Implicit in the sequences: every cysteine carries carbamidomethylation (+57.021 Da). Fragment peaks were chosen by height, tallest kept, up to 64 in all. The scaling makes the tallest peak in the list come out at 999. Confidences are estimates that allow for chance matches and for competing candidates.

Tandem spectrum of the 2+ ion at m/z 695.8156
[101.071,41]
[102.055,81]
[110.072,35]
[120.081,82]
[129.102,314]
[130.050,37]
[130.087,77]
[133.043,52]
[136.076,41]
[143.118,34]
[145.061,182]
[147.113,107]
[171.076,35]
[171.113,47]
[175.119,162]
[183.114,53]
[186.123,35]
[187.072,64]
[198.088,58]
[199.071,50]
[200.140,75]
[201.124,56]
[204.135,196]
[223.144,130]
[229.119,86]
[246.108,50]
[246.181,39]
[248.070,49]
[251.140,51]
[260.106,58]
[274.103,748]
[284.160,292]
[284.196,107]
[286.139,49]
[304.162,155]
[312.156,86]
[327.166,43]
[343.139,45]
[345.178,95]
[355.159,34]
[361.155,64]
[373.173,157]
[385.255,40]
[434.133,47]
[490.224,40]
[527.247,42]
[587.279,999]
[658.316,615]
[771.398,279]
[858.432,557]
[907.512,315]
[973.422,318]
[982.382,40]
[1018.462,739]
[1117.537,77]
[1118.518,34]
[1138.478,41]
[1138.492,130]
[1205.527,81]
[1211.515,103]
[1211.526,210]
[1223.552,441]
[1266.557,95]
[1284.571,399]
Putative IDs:
* SGEVCSLAPGEER (0.99)
PTMs: only the fixed ones
Chemical formula: C55H91N17O23S
Theoretical neutral mass: 1389.6194 Da
Mass error: -2.0 ppm
Explained intensity: 56%
Bond coverage: 10 of 12
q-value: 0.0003
Order not shown by the fragments: S1-G2, G10-E11
Annotated peaks:
102.055 → immonium E
133.043 → immonium C(cam)
145.061 → b2
175.119 → y1
183.114 → int. SL-H2O
187.072 → int. GE
201.124 → int. SL
229.119 → int. EV
246.108 → a3
248.070 → int. CS
260.106 → int. VC
274.103 → b3
286.139 → int. GEV
304.162 → y2
345.178 → a4
355.159 → b4-H2O
361.155 → int. CSL
373.173 → b4
490.224 → y4
587.279 → y5
658.316 → y6
771.398 → y7
858.432 → y8
1018.462 → y9
1117.537 → y10

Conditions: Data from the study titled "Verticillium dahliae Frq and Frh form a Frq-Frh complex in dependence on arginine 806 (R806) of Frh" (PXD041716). In terms of species, the sample is from Verticillium dahliae JR2. Sample conditions: strain: JR2; material: mycelium; medium: simulated xylem medium; time: 2 days; extract: GFP pull-down eluate. The digest was prepared with trypsin. Instrument = Q Exactive HF. Note that fragments of known charge are reported as if singly charged.